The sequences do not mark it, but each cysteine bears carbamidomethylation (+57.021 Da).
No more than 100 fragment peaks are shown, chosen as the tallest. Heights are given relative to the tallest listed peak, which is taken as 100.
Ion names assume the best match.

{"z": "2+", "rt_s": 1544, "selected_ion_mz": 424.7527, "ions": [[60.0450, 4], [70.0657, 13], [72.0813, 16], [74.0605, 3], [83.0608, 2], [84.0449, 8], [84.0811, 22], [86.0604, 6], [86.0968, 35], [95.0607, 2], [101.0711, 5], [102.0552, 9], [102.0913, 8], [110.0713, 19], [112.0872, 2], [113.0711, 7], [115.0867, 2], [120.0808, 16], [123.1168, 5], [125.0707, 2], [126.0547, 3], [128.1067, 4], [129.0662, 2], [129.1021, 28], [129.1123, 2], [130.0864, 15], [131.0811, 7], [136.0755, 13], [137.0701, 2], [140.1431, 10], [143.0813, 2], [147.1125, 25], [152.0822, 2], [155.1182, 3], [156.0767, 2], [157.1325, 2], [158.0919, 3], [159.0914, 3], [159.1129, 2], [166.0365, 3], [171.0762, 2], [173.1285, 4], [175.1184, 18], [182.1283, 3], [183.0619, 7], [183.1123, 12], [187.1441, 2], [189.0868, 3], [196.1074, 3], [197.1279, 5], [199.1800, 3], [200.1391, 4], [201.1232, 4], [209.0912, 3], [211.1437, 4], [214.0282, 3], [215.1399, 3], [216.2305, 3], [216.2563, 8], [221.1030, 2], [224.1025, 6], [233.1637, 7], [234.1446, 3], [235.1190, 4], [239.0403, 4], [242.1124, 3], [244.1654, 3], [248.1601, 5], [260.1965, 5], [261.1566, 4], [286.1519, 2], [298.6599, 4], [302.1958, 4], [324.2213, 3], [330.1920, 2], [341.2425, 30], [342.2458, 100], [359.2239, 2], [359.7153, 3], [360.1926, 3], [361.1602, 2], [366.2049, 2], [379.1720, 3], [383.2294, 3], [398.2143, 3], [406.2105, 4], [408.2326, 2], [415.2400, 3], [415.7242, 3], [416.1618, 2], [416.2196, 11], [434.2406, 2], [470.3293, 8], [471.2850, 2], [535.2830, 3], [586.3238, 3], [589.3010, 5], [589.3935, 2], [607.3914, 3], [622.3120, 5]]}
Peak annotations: 70.0657 is imm. P | 84.0449 is imm. Q-NH3 | 84.0811 is imm. K-NH3 | 86.0604 is a1 | 86.0968 is imm. L/I | 101.0711 is imm. Q | 110.0713 is imm. H | 129.1021 is y1-H2O | 130.0864 is y1-NH3 | 147.1125 is y1 | 224.1025 is b2-H2O | 242.1124 is b2 | 260.1965 is y2 | 286.1519 is b5-H2O++ | 359.7153 is y6-NH3++ | 361.1602 is b3-H2O | 379.1720 is b3 | 470.3293 is y4 | 607.3914 is y5
Potential peptides:
#1 (ac)-AQHPLLK (25%)

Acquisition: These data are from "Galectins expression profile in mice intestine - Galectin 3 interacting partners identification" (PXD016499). Sample origin: Mus musculus. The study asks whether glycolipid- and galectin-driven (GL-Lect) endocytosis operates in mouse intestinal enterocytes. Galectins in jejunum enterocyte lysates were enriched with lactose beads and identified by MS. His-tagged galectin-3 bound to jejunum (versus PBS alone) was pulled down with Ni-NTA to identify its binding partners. Conditions of this sample: strain: C57BL/6; material: jejunum enterocytes. Proteins were subjected to digestion with trypsin. Fragmentation method: HCD.